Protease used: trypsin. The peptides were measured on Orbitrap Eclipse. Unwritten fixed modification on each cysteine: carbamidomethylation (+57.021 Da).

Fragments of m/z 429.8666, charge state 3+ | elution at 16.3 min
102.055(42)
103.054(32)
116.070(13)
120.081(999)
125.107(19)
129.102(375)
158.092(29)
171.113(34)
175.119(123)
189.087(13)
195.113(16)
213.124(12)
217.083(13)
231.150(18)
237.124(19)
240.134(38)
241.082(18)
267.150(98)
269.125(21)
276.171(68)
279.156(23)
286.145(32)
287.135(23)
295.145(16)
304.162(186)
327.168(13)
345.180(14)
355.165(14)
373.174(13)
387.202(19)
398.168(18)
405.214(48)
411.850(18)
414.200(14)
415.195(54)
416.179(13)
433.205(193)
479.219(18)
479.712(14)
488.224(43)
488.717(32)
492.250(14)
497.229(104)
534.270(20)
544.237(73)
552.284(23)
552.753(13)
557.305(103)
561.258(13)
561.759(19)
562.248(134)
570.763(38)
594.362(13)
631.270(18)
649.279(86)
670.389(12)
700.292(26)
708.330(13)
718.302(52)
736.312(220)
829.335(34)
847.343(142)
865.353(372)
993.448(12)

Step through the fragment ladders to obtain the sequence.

Neutral mass 1286.578 Da (precursor m/z 429.8666, 3+).

Take water plus a proton (19.018) as the start and read the y series from the C-terminus:
y1 175.119: +156.101 = R
y2 304.162: +129.043 = E
y3 433.205: +129.043 = E
y4 562.248: +129.043 = E
y5 649.279: +87.031 = S
y6 736.312: +87.033 = S
y7 865.353: +129.041 = E
y8 993.448: +128.095 = K
Between the last y ion and the whole peptide (MH+): 294.14 = tentatively F + F

b-ion series, N-terminus onward, starting at 1.007 (a proton):
b2 295.145: +294.138 = tentatively F + F
b4 552.284: +257.139 = maybe E + K, or R + T; order not shown

The steps fix {294.138}KESSEEER, where a mass stands for residues that they leave open.

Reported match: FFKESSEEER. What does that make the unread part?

294.138 Da is FF, whose residues add up to 294.137.
Total: 1286.578 Da calculated, 1286.578 Da from the precursor.

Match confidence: firm
Explained peaks:
ion	m/z
immonium F	120.081
y7	865.353
y6	736.312
y3	433.205
y2	304.162
y7-H2O	847.343
y4	562.248
y1	175.119
y8(2+)	497.229
a2	267.150
y5	649.279
y4-H2O	544.237
internal FK	276.171
y3-H2O	415.195
y6-H2O	718.302
internal FKE	405.214
y8-H2O(2+)	488.224
immonium E	102.055
y9(2+)	570.763
y8-NH3(2+)	488.717
y1-NH3	158.092
y2-NH3	287.135
b4	552.284
b4-H2O	534.270
y9-H2O(2+)	561.759
internal FKE-H2O	387.202
y5-H2O	631.270
b2	295.145
internal KES	345.180
b6-NH3(2+)	355.165
b6-H2O	708.330
y3-NH3	416.179
internal ES-CO	189.087
internal ES	217.083
internal KES-H2O	327.168
y8	993.448